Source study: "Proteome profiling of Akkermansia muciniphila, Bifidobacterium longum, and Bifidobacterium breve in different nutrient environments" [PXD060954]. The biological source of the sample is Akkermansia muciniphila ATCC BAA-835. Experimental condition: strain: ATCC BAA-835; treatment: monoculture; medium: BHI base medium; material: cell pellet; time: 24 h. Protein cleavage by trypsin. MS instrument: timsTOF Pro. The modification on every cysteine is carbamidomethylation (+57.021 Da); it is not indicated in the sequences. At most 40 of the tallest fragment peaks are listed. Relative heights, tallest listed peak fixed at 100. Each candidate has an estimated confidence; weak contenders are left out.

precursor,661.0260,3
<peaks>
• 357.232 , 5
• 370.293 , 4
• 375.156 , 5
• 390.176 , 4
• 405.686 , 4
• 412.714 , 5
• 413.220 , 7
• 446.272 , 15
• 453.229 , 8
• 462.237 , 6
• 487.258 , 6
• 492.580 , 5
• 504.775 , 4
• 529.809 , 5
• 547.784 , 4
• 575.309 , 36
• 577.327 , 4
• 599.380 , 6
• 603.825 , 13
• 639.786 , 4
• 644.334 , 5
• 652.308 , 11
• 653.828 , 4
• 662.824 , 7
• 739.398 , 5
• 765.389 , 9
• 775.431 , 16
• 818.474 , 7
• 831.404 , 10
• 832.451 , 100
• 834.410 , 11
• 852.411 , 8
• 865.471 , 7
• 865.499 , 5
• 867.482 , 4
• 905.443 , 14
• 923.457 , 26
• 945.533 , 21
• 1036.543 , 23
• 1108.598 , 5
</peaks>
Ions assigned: 446.272 y4, 575.309 y5, 775.431 y7, 832.451 y8, 945.533 y9, 529.809 y10++, 652.308 b6, 765.389 b7, 852.411 b8, 923.457 b9, 462.237 b9++, 1036.543 b10, 603.825 b12++, 644.334 y6-H2O, 834.410 b8-H2O, 905.443 b9-H2O, 453.229 b9-H2O++
Top candidate: GLNHTEISALLGISEGTLR [very high]
Mods: none
Chemical formula: C85H145N25O29
Share of listed intensity explained: 73%
Protein: RNA polymerase, sigma-24 subunit, ECF subfamily (Amuc_0459, B2UNI5)
Location: 162-180
Protein's organism: Akkermansia muciniphila